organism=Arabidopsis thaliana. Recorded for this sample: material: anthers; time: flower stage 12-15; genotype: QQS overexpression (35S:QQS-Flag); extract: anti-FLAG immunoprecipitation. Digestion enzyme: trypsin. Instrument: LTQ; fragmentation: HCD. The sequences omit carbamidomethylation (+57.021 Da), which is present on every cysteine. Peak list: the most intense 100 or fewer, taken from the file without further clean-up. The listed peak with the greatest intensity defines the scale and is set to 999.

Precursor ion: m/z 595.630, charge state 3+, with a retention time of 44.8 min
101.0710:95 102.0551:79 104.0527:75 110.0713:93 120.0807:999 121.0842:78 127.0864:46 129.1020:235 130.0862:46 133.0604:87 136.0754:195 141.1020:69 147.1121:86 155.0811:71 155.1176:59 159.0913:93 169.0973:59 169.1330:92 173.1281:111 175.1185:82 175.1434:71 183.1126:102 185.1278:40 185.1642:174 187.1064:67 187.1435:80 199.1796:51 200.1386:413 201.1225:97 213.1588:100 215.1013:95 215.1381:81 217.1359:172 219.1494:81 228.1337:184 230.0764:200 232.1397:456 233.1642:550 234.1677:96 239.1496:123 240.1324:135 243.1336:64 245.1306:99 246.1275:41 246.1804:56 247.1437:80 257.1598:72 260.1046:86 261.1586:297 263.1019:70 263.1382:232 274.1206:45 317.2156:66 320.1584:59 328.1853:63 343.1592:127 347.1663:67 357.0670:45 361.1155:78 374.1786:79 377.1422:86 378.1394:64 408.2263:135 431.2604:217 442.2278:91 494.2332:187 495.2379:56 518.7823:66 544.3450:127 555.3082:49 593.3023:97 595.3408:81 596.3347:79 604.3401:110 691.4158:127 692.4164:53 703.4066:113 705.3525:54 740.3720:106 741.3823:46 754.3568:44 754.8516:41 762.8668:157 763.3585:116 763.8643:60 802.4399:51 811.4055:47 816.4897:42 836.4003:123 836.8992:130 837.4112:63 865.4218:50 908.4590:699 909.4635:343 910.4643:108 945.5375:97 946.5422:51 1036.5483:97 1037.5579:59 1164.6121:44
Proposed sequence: IFDNMQKPAFVFDGR
Confidence: secure
Modifications: none; Elemental formula: C82H121N21O22S; Bonds covered: 13 of 14; Precursor neutral mass: 1783.868 Da
Peak annotations:
* 175.12 = y(1) +R
* 232.14 = y(2) +G
* 347.17 = y(3) +D
* 494.23 = y(4) +F
* 593.30 = y(5) +V
* 740.37 = y(6) +F
* 811.41 = y(7) +A
* 908.46 = y(8) +P
* 1036.55 = y(9) +K
* 518.78 = y(9)++
* 1164.61 = y(10) +Q
* 705.35 = y(12)++ +NM
* 762.87 = y(13)++ +D
* 836.40 = y(14)++ +F
* 261.16 = b(2) +IF
* 754.36 = y(13)-NH3++
* 233.16 = a(2)
* 361.12 = int. DNM
* 377.14 = int. FDN
* 101.07 = imm. Q
* 104.05 = imm. M
* 120.08 = imm. F
* 121.08 = imm. F iso1
* 234.17 = a(2) iso1
* 495.24 = y(4) iso1
* 741.38 = y(6) iso1
* 754.85 = y(13)-NH3++ iso1
* 836.90 = y(14)++ iso1
* 909.46 = y(8) iso1
* 910.46 = y(8) iso2
* 1037.56 = y(9) iso1
Looks chimeric with: LMEIVSAIASR, charge 2, m/z 595.33; its peaks: b(2) 245.13, y(6) 604.34, y(7) 703.41, y(8) 816.49, y(9) 945.54